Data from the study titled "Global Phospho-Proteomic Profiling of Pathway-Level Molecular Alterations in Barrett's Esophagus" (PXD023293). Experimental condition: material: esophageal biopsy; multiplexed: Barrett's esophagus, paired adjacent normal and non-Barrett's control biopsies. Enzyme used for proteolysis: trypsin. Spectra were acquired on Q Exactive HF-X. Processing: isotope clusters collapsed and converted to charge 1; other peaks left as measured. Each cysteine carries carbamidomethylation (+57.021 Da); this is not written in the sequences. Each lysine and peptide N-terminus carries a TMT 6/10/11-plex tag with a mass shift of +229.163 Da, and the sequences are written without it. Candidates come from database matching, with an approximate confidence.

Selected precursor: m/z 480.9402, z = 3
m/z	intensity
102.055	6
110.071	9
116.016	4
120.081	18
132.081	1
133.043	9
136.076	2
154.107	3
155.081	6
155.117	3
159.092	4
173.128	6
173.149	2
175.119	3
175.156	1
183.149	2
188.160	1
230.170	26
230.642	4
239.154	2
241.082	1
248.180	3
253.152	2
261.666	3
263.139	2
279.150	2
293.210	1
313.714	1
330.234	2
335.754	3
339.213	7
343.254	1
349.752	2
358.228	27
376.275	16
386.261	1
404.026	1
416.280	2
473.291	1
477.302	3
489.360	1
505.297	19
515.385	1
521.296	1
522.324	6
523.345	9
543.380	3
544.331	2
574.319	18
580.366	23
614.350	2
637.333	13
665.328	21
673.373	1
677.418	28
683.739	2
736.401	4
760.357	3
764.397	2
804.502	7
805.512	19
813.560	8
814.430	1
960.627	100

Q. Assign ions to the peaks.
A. 376.28 y1 +K; 523.35 y2 +F; 580.37 y3 +G; 677.42 y4 +P; 339.21 y4^2+; 358.23 b1 +Q; 505.30 b2 +F; 665.33 b3 +C; 764.40 b4 +V; 330.23 a1; 477.30 a2; 637.33 a3; 736.40 a4; 120.08 Imm-F; 133.04 Imm-C(cam); 230.17 whole tag

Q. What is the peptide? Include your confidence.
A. QFCVPGFK (confidence 99%)

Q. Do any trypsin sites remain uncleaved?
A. No site was missed.

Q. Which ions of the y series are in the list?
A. y1, y2, y3 and y4.